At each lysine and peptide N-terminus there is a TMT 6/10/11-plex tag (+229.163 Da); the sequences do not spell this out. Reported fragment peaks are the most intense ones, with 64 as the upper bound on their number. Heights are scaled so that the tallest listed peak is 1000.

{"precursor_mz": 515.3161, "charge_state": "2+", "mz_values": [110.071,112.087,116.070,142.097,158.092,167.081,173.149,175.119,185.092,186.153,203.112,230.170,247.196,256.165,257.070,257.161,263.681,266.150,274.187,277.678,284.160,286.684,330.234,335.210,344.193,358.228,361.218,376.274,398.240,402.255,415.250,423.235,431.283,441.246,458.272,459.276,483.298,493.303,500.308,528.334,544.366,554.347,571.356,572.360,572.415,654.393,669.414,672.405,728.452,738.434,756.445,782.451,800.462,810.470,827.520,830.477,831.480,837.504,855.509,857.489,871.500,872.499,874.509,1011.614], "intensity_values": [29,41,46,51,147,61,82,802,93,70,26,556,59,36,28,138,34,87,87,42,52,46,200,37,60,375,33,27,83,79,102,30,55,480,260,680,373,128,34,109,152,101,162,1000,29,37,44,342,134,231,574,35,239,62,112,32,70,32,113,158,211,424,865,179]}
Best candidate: QTLPSVR - 0.99
Modifications: only the fixed ones
Theoretical neutral mass: 1028.6181 Da
Precursor mass error: -0.5 ppm
Matched intensity: 65%
Bond coverage: 6 of 6
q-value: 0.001
Protein: Wiskott-Aldrich syndrome protein family member (WASF2, A0A8C0RWW1)
Organism: Canis lupus
Precursor neutral mass: 1028.618 Da
Residues the ladder does not order: none
Fragment assignments:
* 112.087 = immonium R-NH3
* 158.092 = y1-NH3
* 167.081 = int PS-H2O
* 175.119 = y1
* 185.092 = int PS
* 230.170 = cleaved tag
* 257.161 = y2-NH3
* 266.150 = int PSV-H2O
* 274.187 = y2
* 284.160 = int PSV
* 330.234 = a1
* 344.193 = y3-NH3
* 358.228 = b1
* 361.218 = y3
* 431.283 = a2
* 441.246 = y4-NH3
* 458.272 = y4
* 459.276 = b2
* 544.366 = a3
* 554.347 = b3-H2O
* 571.356 = y5
* 572.360 = b3
* 654.393 = y6-H2O
* 669.414 = b4
* 672.405 = y6
* 728.452 = a5
* 738.434 = b5-H2O
* 756.445 = b5
* 827.520 = a6
* 837.504 = b6-H2O
* 855.509 = b6

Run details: The sample comes from Canis lupus familiaris. Conditions of this sample: strain: MDCK-II. Digest: trypsin. What were the spectra measured on? Orbitrap Fusion Lumos.